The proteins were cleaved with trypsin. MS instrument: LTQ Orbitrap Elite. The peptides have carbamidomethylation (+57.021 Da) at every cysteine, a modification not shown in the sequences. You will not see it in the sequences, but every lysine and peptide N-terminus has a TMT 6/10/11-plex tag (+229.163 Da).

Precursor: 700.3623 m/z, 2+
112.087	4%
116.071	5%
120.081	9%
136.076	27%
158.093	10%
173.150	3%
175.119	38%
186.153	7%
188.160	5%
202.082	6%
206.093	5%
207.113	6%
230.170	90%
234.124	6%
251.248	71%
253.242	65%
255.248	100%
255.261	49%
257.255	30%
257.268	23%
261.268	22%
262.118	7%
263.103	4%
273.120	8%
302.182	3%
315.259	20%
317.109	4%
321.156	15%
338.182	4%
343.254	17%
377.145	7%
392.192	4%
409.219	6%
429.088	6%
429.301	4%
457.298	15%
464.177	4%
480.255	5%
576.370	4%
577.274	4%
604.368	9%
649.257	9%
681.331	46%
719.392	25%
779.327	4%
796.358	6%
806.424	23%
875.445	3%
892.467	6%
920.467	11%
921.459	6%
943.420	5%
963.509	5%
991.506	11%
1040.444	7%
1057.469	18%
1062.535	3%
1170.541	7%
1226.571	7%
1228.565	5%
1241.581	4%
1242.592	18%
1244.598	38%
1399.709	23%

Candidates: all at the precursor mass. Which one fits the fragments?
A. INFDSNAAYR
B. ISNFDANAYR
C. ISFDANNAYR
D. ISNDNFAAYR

Result: A, INFDSNAAYR.

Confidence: near certain
Peak labels: 112.087 immonium R-NH3, 120.081 immonium F, 136.076 immonium Y, 158.093 y1-NH3, 175.119 y1, 230.170 tag ion, 273.120 internal-SNA, 315.259 a1, 317.109 internal-DSN, 321.156 y2-NH3, 338.182 y2, 343.254 b1, 377.145 internal-NFD, 392.192 y3-NH3, 409.219 y3, 429.301 a2, 457.298 b2, 464.177 internal-NFDS, 480.255 y4, 576.370 a3, 577.274 y5-NH3, 604.368 b3, 681.331 y6, 719.392 b4, 779.327 y7-NH3, 796.358 y7, 806.424 b5, 892.467 a6, 920.467 b6, 943.420 y8, 963.509 a7, 991.506 b7, 1040.444 y9-NH3, 1057.469 y9, 1062.535 b8, 1399.709 precursor